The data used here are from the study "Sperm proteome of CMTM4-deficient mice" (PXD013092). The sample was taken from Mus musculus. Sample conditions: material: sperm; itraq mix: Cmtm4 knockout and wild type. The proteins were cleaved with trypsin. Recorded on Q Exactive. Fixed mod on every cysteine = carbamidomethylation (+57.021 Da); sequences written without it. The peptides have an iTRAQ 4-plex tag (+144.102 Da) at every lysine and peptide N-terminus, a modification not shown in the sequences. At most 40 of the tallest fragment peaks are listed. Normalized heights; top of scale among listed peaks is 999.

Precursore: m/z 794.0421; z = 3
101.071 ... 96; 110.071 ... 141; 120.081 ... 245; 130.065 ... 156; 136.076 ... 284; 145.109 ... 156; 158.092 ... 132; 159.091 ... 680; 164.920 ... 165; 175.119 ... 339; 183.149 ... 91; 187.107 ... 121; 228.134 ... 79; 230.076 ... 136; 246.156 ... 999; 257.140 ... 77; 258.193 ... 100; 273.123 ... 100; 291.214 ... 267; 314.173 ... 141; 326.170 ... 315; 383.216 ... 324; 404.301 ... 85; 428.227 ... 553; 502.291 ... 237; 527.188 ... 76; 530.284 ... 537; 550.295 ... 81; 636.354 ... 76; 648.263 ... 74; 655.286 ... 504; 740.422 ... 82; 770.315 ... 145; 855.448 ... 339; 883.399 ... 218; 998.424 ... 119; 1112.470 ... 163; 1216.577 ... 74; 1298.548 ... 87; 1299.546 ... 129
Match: THFPLDVQWNDLDYMDAR
Confidence: 0.99
Other contenders: none in contention
Monoisotopic mass: 2379.1076 Da; Precursor error: -1.3 ppm; Protein match: Lysosomal alpha-glucosidase (Gaa, P70699); Location: 394-411; Protein's organism: Mus musculus; Precursor neutral mass: 2379.104 Da; Order not shown by the fragments: V7-Q8, Y14-A17
Fragment annotation: y1 175.119 | y5 655.286 | y6 770.315 | y7 883.399 | y8 998.424 | y9 1112.470 | y10 1298.548 | b1 246.156 | b2 383.216 | b3 530.284 | b4(2+) 314.173 | b5 740.422 | b6 855.448 | b6(2+) 428.227 | y1-NH3 158.092 | a3 502.291 | int. VQ 228.134 | int. ND 230.076 | int. PLD 326.170 | Imm-Q 101.071 | Imm-H 110.071 | Imm-F 120.081 | Imm-Y 136.076 | Imm-W 159.091 | intact tag 145.109 | y10 M+1 1299.546